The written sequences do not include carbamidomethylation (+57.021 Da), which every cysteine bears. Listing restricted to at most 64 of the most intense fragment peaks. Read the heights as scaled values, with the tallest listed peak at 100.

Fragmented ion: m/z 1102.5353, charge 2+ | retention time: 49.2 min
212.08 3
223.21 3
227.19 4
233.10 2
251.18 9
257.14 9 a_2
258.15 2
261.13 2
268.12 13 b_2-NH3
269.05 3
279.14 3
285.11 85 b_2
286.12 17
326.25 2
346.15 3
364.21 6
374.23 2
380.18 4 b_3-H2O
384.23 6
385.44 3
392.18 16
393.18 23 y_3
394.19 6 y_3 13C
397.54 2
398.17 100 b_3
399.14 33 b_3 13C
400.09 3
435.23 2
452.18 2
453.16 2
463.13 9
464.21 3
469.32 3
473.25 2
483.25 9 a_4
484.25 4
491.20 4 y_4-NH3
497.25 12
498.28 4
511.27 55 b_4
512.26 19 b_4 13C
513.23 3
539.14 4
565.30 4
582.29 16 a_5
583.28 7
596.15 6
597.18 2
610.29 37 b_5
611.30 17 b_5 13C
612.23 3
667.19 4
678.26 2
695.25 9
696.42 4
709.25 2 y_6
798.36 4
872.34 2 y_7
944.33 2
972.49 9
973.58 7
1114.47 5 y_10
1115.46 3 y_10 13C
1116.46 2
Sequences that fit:
- FHLLVPYGYGNAYSNDAFR, probability 0.90
Molecular formula: C104H142N26O28; Calculated monoisotopic mass: 2203.0487 Da; Mass error: +3.3 ppm; Bond coverage: 8 of 18; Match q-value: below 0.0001; Protein: Uncharacterized protein YybN (yybN, P37490); Protein's organism: Bacillus subtilis

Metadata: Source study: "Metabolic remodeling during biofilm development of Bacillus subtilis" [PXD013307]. The sample is from Bacillus subtilis subsp. subtilis NCIB 3610 = ATCC 6051 = DSM 10. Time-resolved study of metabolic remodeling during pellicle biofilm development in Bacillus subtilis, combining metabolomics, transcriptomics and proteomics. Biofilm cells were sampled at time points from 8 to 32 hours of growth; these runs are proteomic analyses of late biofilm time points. Experimental condition: strain: NCIB 3610; material: pellicle biofilm cells; time: 28 h. Digested with trypsin. Fragmentation | HCD. Low-resolution MS/MS; allow 0.5 m/z on fragment masses.